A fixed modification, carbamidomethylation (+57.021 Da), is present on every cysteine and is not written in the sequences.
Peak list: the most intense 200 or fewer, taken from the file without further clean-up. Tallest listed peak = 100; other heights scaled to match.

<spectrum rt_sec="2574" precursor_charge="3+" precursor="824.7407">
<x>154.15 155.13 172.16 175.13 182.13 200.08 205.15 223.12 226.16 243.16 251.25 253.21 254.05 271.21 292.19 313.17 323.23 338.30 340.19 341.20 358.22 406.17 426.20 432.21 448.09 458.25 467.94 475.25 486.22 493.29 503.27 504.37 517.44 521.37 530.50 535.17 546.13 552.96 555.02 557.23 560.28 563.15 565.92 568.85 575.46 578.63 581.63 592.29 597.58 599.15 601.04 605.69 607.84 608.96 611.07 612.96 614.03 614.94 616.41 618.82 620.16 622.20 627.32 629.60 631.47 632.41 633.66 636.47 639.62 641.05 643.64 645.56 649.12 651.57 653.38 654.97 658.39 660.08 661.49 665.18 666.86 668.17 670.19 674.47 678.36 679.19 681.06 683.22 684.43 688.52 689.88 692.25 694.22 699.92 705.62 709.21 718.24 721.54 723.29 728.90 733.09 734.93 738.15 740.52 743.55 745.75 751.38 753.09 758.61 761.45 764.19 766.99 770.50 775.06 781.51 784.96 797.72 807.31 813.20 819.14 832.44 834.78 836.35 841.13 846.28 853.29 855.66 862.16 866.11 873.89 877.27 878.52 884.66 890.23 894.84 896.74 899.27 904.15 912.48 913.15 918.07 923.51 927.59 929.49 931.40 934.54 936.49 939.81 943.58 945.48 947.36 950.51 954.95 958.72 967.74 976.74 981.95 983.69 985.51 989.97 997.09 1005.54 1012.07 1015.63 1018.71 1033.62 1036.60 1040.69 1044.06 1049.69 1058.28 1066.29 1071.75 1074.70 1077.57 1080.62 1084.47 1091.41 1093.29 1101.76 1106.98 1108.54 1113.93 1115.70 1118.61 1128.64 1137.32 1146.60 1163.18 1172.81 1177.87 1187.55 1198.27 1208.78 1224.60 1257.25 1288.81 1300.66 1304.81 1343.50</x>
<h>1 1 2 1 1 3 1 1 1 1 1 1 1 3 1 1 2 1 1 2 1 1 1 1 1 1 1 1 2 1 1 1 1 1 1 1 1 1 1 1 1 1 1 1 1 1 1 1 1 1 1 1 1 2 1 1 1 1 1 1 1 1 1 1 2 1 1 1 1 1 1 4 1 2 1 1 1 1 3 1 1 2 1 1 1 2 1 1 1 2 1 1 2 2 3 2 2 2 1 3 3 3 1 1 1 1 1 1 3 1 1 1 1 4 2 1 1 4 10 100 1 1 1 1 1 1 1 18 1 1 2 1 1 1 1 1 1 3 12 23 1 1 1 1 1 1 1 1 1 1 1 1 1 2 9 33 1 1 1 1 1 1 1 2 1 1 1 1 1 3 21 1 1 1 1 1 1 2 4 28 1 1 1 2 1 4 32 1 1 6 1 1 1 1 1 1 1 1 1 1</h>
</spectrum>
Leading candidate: QAASYQTSSNLGKTTCVLCARR [confident, 99%]
PTMs: only the fixed ones
Elemental formula: C100H170N34O35S2
Precursor error: -0.3 ppm
Matched intensity: 36%
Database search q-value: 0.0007
Source protein: Myomesin-2 (MYOM2, A0A6J0SPQ0)
Position in protein: 41-62
Organism: Pogona vitticeps
Precursor neutral mass: 2471.200 Da
Peak assignments:
200.08: b2
271.21: b3
631.47: b6-H2O
632.41: b6-H2O iso1
661.49: y11++
734.93: y19+++
758.61: y20+++
775.06: y13++
862.16: y15++
912.48: y16++
967.74: y17-H2O++
976.74: y17++
1058.28: y18++
1101.76: y19++
1137.32: y20++
1172.81: y21++

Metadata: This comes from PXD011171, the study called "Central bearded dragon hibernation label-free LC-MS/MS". This sample is of Pogona vitticeps origin. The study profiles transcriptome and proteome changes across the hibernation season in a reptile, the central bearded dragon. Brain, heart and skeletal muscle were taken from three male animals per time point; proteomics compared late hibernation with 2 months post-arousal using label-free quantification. The protein sample was treated with trypsin for digestion. Spectrometer: Orbitrap Fusion Lumos. Expect fragment mass errors of up to 0.5 m/z.